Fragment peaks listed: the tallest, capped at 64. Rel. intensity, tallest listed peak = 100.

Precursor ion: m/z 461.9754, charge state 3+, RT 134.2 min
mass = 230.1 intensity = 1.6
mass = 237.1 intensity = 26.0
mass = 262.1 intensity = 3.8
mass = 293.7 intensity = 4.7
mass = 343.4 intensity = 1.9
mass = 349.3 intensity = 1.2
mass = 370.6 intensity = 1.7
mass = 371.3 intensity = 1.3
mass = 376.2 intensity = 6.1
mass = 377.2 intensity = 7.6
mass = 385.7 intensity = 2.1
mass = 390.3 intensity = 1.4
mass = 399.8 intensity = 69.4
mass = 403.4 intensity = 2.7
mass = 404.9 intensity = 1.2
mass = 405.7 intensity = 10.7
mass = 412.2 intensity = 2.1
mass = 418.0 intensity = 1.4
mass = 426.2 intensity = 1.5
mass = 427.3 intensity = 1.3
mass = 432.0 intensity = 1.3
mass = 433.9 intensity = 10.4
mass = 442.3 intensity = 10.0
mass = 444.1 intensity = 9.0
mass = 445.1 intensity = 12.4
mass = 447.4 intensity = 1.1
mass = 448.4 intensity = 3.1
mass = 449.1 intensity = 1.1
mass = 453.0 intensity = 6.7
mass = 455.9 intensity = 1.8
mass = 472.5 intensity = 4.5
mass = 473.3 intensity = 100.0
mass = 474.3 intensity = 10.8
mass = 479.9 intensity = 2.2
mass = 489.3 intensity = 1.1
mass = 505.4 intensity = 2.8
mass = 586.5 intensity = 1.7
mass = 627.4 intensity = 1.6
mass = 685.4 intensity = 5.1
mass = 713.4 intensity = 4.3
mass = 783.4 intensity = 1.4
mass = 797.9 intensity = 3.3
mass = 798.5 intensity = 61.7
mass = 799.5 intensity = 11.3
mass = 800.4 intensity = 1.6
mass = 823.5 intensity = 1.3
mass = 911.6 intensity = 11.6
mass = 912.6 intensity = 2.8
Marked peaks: y1 +K[TMT6plex] = 376.2; y2 +P = 473.3; y2²⁺ = 237.1; y5 +VLL = 798.5; b4 = 685.4; b6 +LL = 911.6; y5²⁺ or b5²⁺ = 399.8; y2+i = 474.3; y5+i = 799.5; b6+i = 912.6
Potential peptides:
#1 [TMT6plex]-WLGVLLPK[TMT6plex]	0.98
Theoretical neutral mass: 1382.9055 Da
Explained intensity: 70%
Protein match: Beta-galactosidase (GLB1, P16278)
Residues: 161-168
Organism: Homo sapiens
Neutral mass: 1382.904 Da
Stretches of unproven order: W1-G3

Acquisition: Sample species: Homo sapiens. Digestion protease: trypsin. Acquisition: CID on Orbitrap Fusion Lumos. Expect fragment mass errors of up to 0.5 m/z.